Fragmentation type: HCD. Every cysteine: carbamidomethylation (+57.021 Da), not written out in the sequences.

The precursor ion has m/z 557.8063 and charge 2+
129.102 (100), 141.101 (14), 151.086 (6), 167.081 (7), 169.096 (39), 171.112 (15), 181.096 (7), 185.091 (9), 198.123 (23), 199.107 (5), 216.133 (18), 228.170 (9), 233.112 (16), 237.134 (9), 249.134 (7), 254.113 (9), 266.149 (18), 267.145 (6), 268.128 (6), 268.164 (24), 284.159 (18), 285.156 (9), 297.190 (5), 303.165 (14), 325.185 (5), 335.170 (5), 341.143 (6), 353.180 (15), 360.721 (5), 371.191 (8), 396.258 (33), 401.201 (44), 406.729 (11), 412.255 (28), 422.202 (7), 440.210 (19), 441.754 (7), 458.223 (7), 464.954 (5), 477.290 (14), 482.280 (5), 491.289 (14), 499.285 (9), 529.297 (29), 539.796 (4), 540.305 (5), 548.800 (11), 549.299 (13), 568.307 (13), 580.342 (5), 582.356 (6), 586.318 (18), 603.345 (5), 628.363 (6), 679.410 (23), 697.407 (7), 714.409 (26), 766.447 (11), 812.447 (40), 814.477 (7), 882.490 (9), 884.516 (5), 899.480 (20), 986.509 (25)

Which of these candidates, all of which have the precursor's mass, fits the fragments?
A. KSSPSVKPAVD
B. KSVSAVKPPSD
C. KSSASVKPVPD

A
How many b and y ions does each candidate match? 15 for A, 4 for B and 8 for C.

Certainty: 0.99
Explained peaks: 401.201 is y4, 812.447 is y8, 169.096 is int. PA, 396.258 is int. VKPA, 529.297 is y5, 412.255 is int. PSVK, 714.409 is b7, 986.509 is y10, 268.164 is int. PAV, 198.123 is b2-H2O, 899.480 is y9, 586.318 is b6, 216.133 is b2, 284.159 is int. PSV, 266.149 is int. PSV-H2O, 233.112 is y2, 171.112 is int. AV, 141.101 is int. PA-CO, 303.165 is b3, 491.289 is b10^2, 549.299 is parent-NH3^2, 568.307 is b6-H2O, 406.729 is y8^2, 548.800 is parent-H2O^2, 185.091 is int. SP, 882.490 is b9, 228.170 is int. VK, 285.156 is b3-H2O, 371.191 is int. SPSV, 167.081 is int. SP-H2O, 441.754 is b9^2, 628.363 is y6, 482.280 is b10-H2O^2, 199.107 is b2-NH3, 580.342 is int. PSVKPA, 297.190 is int. KPA